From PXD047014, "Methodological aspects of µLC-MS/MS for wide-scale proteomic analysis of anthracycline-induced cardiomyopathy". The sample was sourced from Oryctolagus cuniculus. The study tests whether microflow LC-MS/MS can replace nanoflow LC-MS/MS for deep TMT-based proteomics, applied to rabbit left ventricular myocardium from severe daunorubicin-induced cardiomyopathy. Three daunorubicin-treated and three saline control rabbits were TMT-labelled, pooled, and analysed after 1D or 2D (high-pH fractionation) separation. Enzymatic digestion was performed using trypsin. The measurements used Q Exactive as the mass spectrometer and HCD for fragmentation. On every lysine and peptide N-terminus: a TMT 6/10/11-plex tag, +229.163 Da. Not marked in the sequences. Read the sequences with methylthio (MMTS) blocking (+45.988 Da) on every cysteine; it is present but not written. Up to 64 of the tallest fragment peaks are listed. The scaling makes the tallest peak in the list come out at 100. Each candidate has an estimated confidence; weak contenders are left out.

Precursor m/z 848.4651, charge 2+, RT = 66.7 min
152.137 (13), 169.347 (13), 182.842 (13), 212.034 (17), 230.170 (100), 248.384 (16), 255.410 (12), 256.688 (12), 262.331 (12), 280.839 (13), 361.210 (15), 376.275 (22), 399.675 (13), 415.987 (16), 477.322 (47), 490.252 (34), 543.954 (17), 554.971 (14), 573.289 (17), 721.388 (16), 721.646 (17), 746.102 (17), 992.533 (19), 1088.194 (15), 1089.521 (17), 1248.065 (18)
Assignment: METLASLEDTK
ID confidence: 0.99
Other contenders: none
Chemical formula: C67[13C]8H128N14[15N]2O25S
Theoretical neutral mass: 1694.9166 Da
Matched intensity: 47%
Cleavages seen: 5 of 10
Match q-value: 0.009
Species: Oryctolagus cuniculus
Precursor neutral mass: 1694.916 Da
Stretches of unproven order: T3-L7, E8-D9
Fragment matches:
376.28	y1 +K
477.32	y2 +T
721.39	y4 +ED
361.21	b1 +M
490.25	b2 +E
573.29	b3-H2O
230.17	whole tag